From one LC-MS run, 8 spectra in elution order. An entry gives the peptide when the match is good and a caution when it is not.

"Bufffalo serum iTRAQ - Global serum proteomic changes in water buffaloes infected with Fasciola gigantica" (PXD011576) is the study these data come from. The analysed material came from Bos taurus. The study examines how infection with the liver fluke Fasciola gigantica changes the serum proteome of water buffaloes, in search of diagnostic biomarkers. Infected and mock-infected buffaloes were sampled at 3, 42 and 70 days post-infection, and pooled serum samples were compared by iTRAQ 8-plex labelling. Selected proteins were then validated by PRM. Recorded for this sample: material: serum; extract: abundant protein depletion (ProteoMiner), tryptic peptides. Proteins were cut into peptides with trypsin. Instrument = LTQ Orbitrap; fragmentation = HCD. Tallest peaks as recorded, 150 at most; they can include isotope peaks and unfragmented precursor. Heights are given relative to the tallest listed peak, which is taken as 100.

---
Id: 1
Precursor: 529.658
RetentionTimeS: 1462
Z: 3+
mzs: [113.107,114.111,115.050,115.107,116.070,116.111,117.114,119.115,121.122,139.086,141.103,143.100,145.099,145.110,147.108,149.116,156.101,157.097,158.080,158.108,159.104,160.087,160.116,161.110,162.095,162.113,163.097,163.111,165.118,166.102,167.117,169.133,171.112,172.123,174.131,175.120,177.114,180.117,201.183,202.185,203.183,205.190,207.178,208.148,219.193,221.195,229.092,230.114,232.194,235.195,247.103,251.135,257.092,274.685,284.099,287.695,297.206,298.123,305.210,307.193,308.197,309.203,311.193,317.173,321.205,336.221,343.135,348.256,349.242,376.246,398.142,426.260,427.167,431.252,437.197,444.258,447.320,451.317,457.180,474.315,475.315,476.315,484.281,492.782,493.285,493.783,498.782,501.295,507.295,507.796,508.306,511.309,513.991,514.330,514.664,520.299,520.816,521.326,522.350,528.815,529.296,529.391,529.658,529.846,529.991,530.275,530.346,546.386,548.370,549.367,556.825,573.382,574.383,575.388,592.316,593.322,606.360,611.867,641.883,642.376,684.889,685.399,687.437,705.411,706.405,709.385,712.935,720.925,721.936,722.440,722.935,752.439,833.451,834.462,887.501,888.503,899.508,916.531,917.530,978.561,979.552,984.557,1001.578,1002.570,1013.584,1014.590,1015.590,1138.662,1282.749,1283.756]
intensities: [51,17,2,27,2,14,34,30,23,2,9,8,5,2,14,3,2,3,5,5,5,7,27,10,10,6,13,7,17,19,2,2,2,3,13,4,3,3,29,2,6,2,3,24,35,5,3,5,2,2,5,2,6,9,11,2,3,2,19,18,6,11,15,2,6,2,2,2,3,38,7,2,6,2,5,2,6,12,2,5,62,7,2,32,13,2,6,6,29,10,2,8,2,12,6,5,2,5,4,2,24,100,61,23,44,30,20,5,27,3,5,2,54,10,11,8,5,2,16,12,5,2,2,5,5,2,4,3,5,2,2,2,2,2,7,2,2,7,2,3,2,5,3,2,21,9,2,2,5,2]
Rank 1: not identified

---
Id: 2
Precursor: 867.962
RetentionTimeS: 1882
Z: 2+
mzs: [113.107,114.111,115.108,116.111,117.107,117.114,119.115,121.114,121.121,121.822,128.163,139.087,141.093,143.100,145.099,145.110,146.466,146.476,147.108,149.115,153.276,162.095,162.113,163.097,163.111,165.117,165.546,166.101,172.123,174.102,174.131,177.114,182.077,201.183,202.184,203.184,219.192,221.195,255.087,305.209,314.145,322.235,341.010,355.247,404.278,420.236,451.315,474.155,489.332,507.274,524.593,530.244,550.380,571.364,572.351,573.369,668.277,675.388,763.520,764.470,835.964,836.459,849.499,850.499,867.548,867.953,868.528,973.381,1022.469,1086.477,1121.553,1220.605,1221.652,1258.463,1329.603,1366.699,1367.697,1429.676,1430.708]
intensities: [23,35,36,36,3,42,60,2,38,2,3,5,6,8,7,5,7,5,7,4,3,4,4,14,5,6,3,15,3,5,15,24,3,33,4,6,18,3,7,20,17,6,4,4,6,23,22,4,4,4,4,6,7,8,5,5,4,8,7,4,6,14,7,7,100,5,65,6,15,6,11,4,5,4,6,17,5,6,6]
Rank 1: [+304.2054]-DSC[+58.0055]M[+15.9949]GTLVVK[+304.2054]
Probability correct: 0.85
Organism: Bos taurus
Peak annotations: 451.315 [y1], 550.380 [y2], 420.236 [b1], 507.274 [b2], 668.277 [b3], 973.381 [b6], 1086.477 [b7], 1022.469 [b7-64], 1220.605 [b9-64], 835.964 [prec-64^2], 867.953 [prec^2], 305.209 [tag ion], 113.107 [tag reporter], 114.111 [tag reporter], 115.108 [tag reporter], 116.111 [tag reporter], 117.107 [tag reporter], 117.114 [tag reporter], 119.115 [tag reporter], 121.114 [tag reporter], 121.121 [tag reporter]

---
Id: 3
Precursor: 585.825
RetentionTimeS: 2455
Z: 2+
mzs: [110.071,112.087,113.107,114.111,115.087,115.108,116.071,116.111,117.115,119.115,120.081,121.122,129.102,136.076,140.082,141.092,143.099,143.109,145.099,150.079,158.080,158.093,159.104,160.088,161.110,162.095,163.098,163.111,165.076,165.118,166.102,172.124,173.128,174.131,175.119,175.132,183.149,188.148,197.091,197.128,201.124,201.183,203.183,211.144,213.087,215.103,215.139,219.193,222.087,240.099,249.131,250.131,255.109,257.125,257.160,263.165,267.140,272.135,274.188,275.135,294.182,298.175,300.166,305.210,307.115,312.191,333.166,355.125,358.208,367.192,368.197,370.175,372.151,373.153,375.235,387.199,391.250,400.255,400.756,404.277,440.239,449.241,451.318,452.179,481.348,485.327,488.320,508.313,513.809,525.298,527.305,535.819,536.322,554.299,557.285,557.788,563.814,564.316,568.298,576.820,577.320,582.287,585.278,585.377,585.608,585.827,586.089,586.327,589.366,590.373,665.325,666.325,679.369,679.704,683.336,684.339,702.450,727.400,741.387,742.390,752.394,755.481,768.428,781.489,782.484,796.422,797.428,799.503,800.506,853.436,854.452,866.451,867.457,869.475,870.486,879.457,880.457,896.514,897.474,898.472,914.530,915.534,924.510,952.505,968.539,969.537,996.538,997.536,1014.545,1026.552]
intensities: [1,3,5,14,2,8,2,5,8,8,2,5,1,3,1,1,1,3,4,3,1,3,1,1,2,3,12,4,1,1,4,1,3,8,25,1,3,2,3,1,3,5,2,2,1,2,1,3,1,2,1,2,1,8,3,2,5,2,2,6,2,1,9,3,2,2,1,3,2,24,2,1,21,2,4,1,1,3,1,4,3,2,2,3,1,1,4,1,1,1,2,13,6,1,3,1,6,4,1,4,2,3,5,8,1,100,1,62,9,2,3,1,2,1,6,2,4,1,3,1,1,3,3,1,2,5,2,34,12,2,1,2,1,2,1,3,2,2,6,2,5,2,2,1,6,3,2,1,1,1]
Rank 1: no reliable match

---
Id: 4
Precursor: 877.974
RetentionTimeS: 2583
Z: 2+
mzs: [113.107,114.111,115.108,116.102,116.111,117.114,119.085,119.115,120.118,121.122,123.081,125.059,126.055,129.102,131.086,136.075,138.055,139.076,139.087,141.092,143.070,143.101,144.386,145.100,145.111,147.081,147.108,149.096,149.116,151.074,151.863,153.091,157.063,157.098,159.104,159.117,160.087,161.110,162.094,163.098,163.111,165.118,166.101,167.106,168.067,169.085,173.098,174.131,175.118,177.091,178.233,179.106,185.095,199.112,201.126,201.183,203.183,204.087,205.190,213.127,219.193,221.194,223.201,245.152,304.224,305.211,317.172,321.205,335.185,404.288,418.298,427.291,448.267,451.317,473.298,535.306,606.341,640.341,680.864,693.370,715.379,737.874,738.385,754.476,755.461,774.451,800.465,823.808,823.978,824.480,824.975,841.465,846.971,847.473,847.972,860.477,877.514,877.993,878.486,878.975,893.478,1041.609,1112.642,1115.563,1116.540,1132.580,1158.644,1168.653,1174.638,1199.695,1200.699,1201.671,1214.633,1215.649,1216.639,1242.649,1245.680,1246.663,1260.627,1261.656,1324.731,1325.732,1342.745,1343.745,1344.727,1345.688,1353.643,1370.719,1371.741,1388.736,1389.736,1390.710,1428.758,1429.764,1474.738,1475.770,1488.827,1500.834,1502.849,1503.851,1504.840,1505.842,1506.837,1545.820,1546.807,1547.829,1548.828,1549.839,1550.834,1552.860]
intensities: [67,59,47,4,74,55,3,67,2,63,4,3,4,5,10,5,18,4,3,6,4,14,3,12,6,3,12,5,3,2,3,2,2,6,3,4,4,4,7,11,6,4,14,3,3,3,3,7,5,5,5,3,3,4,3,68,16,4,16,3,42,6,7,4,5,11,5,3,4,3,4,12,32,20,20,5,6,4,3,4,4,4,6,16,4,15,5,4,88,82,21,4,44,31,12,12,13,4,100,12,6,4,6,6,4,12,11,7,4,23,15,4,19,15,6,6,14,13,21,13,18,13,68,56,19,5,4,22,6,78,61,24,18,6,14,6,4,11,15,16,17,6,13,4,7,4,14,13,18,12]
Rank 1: unknown

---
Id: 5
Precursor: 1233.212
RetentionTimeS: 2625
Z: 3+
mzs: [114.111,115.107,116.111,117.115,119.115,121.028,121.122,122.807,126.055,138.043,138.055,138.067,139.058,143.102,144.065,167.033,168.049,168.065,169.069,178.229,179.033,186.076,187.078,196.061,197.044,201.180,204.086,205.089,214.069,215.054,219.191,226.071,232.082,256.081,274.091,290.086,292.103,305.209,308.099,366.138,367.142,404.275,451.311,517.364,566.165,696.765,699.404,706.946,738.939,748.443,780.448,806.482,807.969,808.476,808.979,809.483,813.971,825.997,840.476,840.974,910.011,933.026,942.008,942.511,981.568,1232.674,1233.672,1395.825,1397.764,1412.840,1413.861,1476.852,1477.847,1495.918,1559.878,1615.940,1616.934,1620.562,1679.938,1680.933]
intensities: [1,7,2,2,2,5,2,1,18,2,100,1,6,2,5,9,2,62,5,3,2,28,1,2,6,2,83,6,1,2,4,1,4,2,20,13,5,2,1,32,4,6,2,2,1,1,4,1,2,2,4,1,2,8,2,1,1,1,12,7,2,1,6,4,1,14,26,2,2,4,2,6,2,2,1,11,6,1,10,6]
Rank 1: no peptide assigned

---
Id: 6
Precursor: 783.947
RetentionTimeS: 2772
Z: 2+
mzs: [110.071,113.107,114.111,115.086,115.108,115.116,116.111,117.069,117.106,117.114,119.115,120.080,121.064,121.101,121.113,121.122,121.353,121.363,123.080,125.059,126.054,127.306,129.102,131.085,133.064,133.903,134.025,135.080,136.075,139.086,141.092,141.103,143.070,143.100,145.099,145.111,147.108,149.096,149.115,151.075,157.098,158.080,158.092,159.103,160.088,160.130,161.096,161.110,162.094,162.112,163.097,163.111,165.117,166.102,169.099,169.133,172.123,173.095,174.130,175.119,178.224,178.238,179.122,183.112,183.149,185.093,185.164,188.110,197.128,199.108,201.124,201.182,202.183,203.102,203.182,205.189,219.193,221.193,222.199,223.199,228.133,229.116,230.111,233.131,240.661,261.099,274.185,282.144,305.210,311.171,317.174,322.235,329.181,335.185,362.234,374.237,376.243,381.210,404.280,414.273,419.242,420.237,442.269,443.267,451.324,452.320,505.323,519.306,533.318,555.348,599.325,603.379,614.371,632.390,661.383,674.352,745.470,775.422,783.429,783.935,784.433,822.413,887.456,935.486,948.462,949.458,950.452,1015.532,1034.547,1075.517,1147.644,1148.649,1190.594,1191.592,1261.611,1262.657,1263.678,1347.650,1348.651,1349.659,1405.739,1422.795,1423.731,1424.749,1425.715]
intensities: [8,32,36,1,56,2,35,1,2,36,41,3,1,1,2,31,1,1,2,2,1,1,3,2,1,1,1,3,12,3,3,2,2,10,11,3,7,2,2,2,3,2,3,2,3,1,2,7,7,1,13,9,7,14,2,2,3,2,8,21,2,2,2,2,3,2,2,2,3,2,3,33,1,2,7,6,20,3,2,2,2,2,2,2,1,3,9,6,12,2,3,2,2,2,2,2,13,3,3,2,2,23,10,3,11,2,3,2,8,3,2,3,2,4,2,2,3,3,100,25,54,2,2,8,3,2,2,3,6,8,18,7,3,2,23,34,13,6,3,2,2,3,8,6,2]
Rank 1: [iTRAQ8plex]-DLVIQNEYLR
Probability correct: 0.35
Peak annotations: 175.119 [y1], 822.413 [y6], 935.486 [y7], 1034.547 [y8], 1147.644 [y9], 420.237 [b1], 533.318 [b2], 632.390 [b3], 745.470 [b4], 158.092 [y1-17], 614.371 [b3-18], 1262.657 [b8-17], 505.323 [a2], 775.422 [prec-17^2], 783.935 [prec^2], 136.075 [imm(Y)], 305.210 [tag ion], 113.107 [tag reporter], 114.111 [tag reporter], 115.108 [tag reporter], 115.116 [tag reporter], 116.111 [tag reporter], 117.106 [tag reporter], 117.114 [tag reporter], 119.115 [tag reporter], 121.101 [tag reporter], 121.113 [tag reporter], 121.122 [tag reporter], 1148.649 [y9 13C]

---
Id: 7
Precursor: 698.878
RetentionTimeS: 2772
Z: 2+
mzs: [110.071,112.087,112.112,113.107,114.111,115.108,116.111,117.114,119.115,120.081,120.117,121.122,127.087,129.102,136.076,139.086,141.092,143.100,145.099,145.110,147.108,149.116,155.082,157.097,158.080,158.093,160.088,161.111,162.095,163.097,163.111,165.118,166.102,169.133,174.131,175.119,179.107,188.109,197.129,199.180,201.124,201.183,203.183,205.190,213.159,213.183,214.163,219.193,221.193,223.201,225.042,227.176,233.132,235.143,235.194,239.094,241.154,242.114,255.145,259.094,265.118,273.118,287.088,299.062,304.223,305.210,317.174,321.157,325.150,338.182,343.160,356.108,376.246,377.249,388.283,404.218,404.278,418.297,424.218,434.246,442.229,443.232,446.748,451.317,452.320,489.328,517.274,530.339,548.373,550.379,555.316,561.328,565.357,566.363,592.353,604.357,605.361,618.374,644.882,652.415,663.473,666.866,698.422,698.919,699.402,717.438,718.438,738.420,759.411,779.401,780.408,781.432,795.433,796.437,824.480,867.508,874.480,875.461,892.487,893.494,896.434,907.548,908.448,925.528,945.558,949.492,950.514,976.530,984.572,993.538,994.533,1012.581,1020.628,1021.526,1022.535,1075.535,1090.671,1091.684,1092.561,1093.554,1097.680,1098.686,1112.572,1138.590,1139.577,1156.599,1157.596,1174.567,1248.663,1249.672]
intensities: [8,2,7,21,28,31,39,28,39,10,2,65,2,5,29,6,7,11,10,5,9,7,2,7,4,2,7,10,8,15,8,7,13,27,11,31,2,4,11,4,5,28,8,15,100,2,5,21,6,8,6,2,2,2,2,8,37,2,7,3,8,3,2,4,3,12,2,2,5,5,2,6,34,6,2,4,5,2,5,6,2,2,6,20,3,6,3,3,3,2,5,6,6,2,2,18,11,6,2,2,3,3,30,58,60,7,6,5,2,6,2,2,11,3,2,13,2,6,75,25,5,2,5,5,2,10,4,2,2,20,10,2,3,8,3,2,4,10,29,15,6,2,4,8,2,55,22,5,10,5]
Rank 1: not identified

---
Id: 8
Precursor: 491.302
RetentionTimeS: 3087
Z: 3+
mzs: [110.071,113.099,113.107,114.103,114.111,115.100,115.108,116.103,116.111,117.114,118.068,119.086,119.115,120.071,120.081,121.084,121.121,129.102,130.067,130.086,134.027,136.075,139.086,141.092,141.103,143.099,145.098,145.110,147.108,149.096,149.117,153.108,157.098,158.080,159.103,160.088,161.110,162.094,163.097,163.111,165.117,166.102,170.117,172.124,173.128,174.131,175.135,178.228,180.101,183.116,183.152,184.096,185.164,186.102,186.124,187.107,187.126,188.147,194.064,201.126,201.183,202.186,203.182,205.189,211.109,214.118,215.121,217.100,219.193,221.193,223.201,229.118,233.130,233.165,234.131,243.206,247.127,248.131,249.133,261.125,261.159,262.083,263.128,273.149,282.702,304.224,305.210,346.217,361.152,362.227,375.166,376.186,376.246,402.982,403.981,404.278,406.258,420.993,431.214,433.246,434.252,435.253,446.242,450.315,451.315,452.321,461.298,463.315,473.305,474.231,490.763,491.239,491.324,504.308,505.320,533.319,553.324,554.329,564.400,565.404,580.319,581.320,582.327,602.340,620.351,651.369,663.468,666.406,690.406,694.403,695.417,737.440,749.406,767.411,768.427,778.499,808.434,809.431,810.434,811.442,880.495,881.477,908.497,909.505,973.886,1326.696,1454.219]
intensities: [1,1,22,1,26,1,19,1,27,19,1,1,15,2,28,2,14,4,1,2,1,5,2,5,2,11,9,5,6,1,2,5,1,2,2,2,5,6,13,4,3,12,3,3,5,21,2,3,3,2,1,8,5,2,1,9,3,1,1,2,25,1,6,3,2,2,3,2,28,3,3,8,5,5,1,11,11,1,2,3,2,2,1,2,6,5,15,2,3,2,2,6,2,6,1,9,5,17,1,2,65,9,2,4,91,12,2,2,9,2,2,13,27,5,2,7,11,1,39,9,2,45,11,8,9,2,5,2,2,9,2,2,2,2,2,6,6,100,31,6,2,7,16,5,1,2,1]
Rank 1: [iTRAQ8plex]-EFLDVIK[iTRAQ8plex]
Probability correct: 0.85
Calculated mass: 1470.8907 Da
Matched intensity: 56%
Order not shown by the fragments: none
Peak annotations: 451.315 [y1], 564.400 [y2], 282.702 [y2^2], 663.468 [y3], 778.499 [y4], 434.252 [b1], 581.320 [b2], 694.403 [b3], 809.431 [b4], 908.497 [b5], 406.258 [a1], 553.324 [a2], 666.406 [a3], 229.118 [internal LD], 233.165 [internal FL-28], 261.159 [internal FL], 376.186 [internal FLD], 305.210 [tag ion], 113.107 [tag reporter], 114.103 [tag reporter], 114.111 [tag reporter], 115.108 [tag reporter], 116.103 [tag reporter], 116.111 [tag reporter], 117.114 [tag reporter], 119.115 [tag reporter], 121.121 [tag reporter], 435.253 [b1 13C], 452.321 [y1 13C], 554.329 [a2 13C], 565.404 [y2 13C], 582.327 [b2 13C], 810.434 [b4 13C], 811.442 [b4 13C2], 909.505 [b5 13C]